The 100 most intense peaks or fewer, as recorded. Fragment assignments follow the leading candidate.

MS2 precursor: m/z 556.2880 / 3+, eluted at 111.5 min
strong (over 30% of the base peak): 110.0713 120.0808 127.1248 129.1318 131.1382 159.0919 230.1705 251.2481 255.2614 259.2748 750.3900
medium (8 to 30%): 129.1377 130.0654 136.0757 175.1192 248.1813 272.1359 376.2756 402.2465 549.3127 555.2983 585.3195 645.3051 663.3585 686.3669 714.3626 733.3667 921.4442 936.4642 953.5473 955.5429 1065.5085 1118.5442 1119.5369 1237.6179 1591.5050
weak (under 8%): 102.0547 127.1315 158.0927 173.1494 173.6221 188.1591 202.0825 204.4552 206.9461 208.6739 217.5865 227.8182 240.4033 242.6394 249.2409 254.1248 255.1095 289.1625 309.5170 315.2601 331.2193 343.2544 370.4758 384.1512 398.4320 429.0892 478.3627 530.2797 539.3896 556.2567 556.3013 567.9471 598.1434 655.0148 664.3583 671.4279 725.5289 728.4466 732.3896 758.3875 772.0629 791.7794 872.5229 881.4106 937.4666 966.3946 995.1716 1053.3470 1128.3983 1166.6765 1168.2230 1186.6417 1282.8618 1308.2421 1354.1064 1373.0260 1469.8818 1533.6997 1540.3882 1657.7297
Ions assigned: 175.1192 = y1 +R, 289.1625 = y2 +N, 402.2465 = y3 +L, 549.3127 = y4 +F, 663.3585 = y5 +N, 750.3900 = y6 +S, 936.4642 = y7 +W, 1065.5085 = y8 +E, 331.2193 = b1 +[TMT6plex]-T, 1118.5442 = b7, 158.0927 = y1-NH3, 272.1359 = y2-NH3, 733.3667 = y6-NH3, 585.3195 = b3-NH3, 714.3626 = b4-NH3, 102.0547 = immonium E, 120.0808 = immonium F, 159.0919 = immonium W, 230.1705 = tag ion, 127.1248 = tag reporter, 127.1315 = tag reporter, 129.1318 = tag reporter, 129.1377 = tag reporter, 131.1382 = tag reporter, 664.3583 = y5+i, 937.4666 = y7+i
Leading candidate: [TMT6plex]-TRDEWSNFLNR 99%
Mods: a TMT 6/10/11-plex tag on the N-terminus | Calculated monoisotopic mass: 1665.8426 Da | Mass error: -0.3 ppm | Share of listed intensity explained: 47% | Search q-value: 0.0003

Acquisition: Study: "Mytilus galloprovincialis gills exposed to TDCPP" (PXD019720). Sample species: Mytilus galloprovincialis. Mediterranean mussels were exposed for 7 and 28 days to seawater (control), an acetone solvent control, or 10 µg/L of the flame retardant TDCPP, and their gill proteomes were compared. Gill protein pools from the six treatments were labelled with TMT 6-plex, with one pool per treatment in each of three multiplexed experiments. Each experiment was split into eight high-pH reversed-phase fractions. Sample conditions: run type: fraction series; material: gills; mixed conditions: control, solvent control (acetone) and TDCPP 10 µg/L at 7 and 28 days; extract: high pH reversed-phase peptide fraction; fraction: fraction 6. Digestion of the proteins employed trypsin. The measurements were made on LTQ Orbitrap Elite.